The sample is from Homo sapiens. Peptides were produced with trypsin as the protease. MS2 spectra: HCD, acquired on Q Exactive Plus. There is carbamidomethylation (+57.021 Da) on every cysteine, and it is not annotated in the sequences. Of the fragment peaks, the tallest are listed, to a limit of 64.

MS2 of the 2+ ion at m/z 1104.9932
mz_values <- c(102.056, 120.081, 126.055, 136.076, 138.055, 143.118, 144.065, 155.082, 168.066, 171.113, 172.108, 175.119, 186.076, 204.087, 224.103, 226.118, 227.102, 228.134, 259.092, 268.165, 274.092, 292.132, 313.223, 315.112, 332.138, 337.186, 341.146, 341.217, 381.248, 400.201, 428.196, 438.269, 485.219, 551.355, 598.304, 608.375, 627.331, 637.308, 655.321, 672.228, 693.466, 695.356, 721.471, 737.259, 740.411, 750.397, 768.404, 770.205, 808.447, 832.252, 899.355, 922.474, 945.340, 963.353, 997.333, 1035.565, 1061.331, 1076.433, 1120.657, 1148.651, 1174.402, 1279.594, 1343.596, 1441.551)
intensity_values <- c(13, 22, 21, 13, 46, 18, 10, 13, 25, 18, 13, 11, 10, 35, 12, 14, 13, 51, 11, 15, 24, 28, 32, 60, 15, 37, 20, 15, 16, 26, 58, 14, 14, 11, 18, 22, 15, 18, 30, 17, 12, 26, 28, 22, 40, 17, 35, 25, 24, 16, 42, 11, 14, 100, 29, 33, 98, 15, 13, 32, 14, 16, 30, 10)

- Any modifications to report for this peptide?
  Yes. To report: phosphorylation on S16 and oxidation on M17.

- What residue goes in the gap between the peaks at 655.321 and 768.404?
  The gap is 113.083, which matches leucine or isoleucine (L/I), residue mass 113.084.

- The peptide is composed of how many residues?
  It contains 20 residues.

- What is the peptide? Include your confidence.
  #1 GLGLPGCIPGLLPENS[Phospho]M[Oxidation]DCI | near certain

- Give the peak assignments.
  292.132 [y2], 1061.331 [y8], 1174.402 [y9], 1441.551 [y12], 171.113 [b2], 228.134 [b3], 341.217 [b4], 438.269 [b5], 655.321 [b7], 768.404 [b8], 922.474 [b10], 1035.565 [b11], 1148.651 [b12], 737.259 [y6-H3PO4], 963.353 [y8-H3PO4], 997.333 [y8-CH4SO], 1076.433 [y9-H3PO4], 1343.596 [y12-H3PO4], 637.308 [b7-H2O], 750.397 [b8-H2O], 143.118 [a2], 313.223 [a4], 740.411 [a8], 1120.657 [a12], 268.165 [int. GLP], 315.112 [int. PGC], 341.146 [int. PEN], 381.248 [int. LGLP], 428.196 [int. LPGC], 770.205 [int. PENS[Phospho]M[Oxidation]D], 102.056 [imm(E)]

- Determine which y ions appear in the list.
  y2, y8, y9 and y12.

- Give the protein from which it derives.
  Histone chaperone ASF1B (ASF1B, Q9NVP2), residues 183 to 202.